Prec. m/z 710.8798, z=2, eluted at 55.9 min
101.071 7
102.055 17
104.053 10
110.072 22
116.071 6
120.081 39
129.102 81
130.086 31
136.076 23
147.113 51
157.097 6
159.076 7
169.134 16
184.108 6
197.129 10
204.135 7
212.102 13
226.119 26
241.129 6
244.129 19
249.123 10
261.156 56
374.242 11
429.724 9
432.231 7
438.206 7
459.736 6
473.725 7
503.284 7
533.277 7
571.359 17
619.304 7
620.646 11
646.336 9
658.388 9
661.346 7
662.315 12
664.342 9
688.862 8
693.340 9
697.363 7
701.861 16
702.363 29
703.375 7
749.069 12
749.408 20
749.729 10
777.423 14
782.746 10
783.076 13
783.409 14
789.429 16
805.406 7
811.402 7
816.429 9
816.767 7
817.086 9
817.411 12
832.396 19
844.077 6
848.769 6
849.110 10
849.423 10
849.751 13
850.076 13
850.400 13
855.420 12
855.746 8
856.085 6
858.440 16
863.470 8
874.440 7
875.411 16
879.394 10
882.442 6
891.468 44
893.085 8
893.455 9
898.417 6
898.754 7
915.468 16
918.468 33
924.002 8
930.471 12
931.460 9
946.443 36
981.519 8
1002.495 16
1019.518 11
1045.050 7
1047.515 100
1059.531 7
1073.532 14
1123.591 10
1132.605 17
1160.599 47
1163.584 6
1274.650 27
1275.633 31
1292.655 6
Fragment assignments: 147.11: y1+ +K; 261.16: y2+ +N; 374.24: y3+ +I; 503.28: y4+ +E; 850.40: y7+ +SME; 571.36: b5+; 658.39: b6+ +S; 789.43: b7+ +M; 918.47: b8+ +E; 459.74: b8++; 1047.52: b9+ +E; 1160.60: b10+ +I; 1274.65: b11+ +N; 129.10: y1-H2O+; 130.09: y1-NH3+; 244.13: y2-NH3+; 832.40: y7-H2O+; 473.73: y8-NH3++; 1059.53: y9-NH3+; 241.13: b2-NH3+; 1019.52: a9+; 1132.61: a10+; 702.36: precursor-NH3++; 102.06: immonium E; 104.05: immonium M
Ranking:
* TRSLISMEEINK [0.99]
Bond coverage: 7 of 11
Neutral mass: 1419.745 Da

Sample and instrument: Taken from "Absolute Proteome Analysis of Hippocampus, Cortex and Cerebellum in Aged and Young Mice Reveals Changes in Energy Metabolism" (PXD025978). The sample is from Mus musculus. Recorded for this sample: strain: C57BL/10J; extract: SDS lysate, MED FASP LysC and trypsin digest. Digestion protease: trypsin. Mass spectrometer: Q Exactive HF. Fragmentation method: HCD.